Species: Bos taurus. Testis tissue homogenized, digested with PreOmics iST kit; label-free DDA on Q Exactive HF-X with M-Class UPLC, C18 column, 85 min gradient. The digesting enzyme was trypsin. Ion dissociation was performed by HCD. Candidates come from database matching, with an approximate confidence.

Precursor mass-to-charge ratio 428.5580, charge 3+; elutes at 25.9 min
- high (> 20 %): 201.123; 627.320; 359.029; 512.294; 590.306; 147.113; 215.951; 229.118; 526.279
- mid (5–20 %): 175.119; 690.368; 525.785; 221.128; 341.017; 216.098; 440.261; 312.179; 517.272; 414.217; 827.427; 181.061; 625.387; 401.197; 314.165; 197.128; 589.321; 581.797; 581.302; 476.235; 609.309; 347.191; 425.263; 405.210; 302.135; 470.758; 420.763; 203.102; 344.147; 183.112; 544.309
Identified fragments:
mz,ion
590.306,y10-NH3 2+
147.113,y1
526.279,y9-NH3 2+
690.368,y6
525.785,y9-H2O 2+
216.098,b2
414.217,y7 2+
827.427,y7
589.321,y5
476.235,y4
347.191,y3
405.210,y7-H2O 2+
470.758,y8 2+
Ranking:
1. SQQLHTLEAEK [confident, 99%]
Modifications: none
Formula: C54H90N16O20
Matched intensity: 26%
Cleavages seen: 8 of 10
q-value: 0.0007
Source protein: Phosphodiesterase 4D interacting protein (PDE4DIP, A0A3Q1LKW4)
Location: 577-587
Likely interfering peptide: DLDSLHR, charge 2, m/z 428.22; its peaks: y1 175.119, b2 229.118, y2 312.179, b3 344.147, y3 425.263, y4 512.294, y5 627.320